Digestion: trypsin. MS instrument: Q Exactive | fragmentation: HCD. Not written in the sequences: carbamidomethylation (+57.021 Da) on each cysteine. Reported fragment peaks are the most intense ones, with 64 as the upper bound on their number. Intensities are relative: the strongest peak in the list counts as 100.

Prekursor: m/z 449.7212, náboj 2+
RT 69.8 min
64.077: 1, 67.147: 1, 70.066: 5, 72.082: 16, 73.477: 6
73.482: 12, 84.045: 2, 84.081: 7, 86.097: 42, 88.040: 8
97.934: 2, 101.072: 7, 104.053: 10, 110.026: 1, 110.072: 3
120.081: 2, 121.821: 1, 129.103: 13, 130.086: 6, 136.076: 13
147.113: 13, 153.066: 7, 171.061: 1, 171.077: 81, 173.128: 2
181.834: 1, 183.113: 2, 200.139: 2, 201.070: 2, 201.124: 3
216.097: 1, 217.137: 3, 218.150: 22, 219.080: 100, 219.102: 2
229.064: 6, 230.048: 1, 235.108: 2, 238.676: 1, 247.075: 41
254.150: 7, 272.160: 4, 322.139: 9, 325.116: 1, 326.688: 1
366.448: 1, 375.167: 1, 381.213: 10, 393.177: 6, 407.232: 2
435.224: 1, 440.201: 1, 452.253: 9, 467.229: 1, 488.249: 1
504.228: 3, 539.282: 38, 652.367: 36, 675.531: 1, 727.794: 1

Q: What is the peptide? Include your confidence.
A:
* DMLSAYAK (0.99)

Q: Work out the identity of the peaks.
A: a2 219.080; imm. L/I 86.097; b2 247.075; y5 539.282; y6 652.367; y2 218.150; y1-H2O 129.103; y1 147.113; imm. Y 136.076; imm. M 104.053; y3 381.213; internal SAY 322.139; y4 452.253; a1 88.040; imm. K-NH3 84.081; internal LSA-H2O 254.150; b2-H2O 229.064; internal SAYA 393.177; y1-NH3 130.086; internal LSA 272.160; y2-NH3 201.124; y2-H2O 200.139; internal AY 235.108; y4-NH3 435.224; y6^2 326.688

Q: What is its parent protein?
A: Ribosomal protein L19 (NEMVEDRAFT_v1g248539, A7T1P0), residues 183 to 190.